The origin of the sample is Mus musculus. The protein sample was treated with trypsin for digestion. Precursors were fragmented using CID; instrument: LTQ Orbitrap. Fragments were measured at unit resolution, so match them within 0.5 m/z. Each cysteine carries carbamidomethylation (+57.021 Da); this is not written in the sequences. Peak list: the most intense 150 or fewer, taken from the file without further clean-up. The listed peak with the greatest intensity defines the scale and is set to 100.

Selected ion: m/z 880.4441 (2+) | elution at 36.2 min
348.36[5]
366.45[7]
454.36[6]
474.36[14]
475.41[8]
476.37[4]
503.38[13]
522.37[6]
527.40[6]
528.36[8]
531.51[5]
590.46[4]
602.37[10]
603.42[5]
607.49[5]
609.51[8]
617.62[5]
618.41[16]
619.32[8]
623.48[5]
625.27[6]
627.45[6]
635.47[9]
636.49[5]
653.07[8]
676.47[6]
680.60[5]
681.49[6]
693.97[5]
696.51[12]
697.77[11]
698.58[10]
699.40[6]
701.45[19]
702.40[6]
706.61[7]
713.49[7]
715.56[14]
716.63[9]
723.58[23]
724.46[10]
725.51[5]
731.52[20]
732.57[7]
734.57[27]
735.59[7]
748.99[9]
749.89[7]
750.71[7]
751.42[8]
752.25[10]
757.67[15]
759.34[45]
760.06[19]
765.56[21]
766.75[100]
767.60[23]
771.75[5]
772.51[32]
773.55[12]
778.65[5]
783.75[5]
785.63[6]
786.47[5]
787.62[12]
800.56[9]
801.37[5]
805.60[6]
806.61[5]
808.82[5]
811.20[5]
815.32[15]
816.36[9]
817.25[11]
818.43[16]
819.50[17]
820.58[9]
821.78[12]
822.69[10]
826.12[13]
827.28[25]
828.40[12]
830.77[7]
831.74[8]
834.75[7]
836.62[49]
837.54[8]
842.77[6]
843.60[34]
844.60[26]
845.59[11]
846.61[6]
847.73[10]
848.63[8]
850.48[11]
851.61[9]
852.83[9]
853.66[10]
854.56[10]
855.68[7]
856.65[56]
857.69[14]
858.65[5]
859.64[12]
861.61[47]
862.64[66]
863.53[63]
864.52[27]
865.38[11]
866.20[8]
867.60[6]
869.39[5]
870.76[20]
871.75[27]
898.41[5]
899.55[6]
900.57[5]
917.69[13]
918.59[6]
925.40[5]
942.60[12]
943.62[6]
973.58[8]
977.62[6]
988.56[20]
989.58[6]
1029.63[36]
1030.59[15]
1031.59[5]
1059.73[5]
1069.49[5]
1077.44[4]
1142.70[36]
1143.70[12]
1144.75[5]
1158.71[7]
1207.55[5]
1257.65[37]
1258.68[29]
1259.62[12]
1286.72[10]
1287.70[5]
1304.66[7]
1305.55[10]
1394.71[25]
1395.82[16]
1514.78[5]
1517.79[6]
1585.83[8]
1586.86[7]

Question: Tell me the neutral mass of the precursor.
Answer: 1758.874 Da, calculated as (m/z − 1.00728) × 2.

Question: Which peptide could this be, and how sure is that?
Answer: {"VEHHDLSVAGLQSPDR": 0.99}

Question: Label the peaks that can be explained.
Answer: 348.36 b3-H2O | 366.45 b3 | 474.36 y4 | 503.38 b4 | 590.46 a5 | 602.37 y5 | 603.42 y5 M+1 | 618.41 b5 | 619.32 b5 M+1 | 713.49 b6-H2O | 715.56 y6 | 731.52 b6 | 732.57 b6 M+1 | 766.75 y14++ | 772.51 y7 | 773.55 y7 M+1 | 800.56 b7-H2O | 801.37 b7-H2O M+1 | 818.43 b7 | 843.60 y8 | 871.75 prec-H2O++ | 899.55 b8-H2O | 917.69 b8 | 918.59 b8 M+1 | 942.60 y9 | 943.62 y9 M+1 | 988.56 b9 | 989.58 b9 M+1 | 1029.63 y10 | 1030.59 y10 M+1 | 1142.70 y11 | 1143.70 y11 M+1 | 1158.71 b11 | 1257.65 y12 | 1258.68 y12 M+1 | 1286.72 b12 | 1287.70 b12 M+1 | 1394.71 y13 | 1395.82 y13 M+1 | 1514.78 y14-NH3 | 1585.83 b15 | 1586.86 b15 M+1

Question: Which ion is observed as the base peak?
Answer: The annotation at m/z 766.75 is y14++, which stands for the last 14 residues (HHDLSVAGLQSPDR), charge 2+.

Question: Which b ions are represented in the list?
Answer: b3, b4, b5, b6, b7, b8, b9, b11, b12 and b15.

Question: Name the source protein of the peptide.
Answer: Rho guanine nucleotide exchange factor 12 (Arhgef12, Q8R4H2), residues 1164 to 1179.